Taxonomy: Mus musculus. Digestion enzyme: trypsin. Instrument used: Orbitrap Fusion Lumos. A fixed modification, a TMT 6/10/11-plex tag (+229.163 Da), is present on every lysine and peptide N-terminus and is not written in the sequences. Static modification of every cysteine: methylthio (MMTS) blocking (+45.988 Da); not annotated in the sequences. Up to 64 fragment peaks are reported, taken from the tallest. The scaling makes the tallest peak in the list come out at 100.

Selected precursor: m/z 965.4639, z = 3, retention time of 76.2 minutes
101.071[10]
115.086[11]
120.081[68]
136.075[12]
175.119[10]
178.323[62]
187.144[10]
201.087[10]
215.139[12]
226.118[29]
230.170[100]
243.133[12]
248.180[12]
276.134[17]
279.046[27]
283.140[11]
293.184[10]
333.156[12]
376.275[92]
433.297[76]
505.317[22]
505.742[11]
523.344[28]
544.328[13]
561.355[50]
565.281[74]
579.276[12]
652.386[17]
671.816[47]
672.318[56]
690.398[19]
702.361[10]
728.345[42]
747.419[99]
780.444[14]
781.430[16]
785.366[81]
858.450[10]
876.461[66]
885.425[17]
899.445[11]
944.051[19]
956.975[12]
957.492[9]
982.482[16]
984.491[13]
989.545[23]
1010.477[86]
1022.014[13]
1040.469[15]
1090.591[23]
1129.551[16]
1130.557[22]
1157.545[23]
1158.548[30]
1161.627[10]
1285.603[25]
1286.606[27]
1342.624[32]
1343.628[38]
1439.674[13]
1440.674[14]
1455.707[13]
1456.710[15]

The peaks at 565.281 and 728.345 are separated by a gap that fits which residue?
It works out to 163.064, which fits tyrosine (Y) (residue mass 163.063).

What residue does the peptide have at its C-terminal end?
K = lysine.

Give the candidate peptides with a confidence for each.
GYDYGPQFQGICEATLEGEQGK
Confidence: 99%
Could also be: n/a

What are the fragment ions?
- 376.275: y1
- 433.297: y2
- 561.355: y3
- 690.398: y4
- 747.419: y5
- 876.461: y6
- 989.545: y7
- 1090.591: y8
- 1161.627: y9
- 1439.674: y11
- 565.281: b3
- 728.345: b4
- 785.366: b5
- 1010.477: b7
- 1157.545: b8
- 1285.603: b9
- 1342.624: b10
- 1455.707: b11
- 544.328: y3-NH3
- 858.450: y6-H2O
- 982.482: a7
- 1129.551: a8
- 187.144: TL-CO internal
- 201.087: EA internal
- 215.139: TL internal
- 226.118: PQ internal
- 243.133: LE internal
- 276.134: QF internal
- 279.046: CE internal
- 283.140: GPQ internal
- 333.156: FQG internal
- 101.071: Imm-Q
- 120.081: Imm-F
- 136.075: Imm-Y
- 230.170: tag ion
- 1130.557: a8 13C
- 1158.548: b8 13C
- 1286.606: b9 13C
- 1343.628: b10 13C
- 1440.674: y11 13C
- 1456.710: b11 13C

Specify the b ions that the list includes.
b3, b4, b5, b7, b8, b9, b10 and b11.

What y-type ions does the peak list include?
y1, y2, y3, y4, y5, y6, y7, y8, y9 and y11.

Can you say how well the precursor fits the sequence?
The expected m/z is 965.4629, making the error +1.1 ppm.

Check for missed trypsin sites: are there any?
None were missed.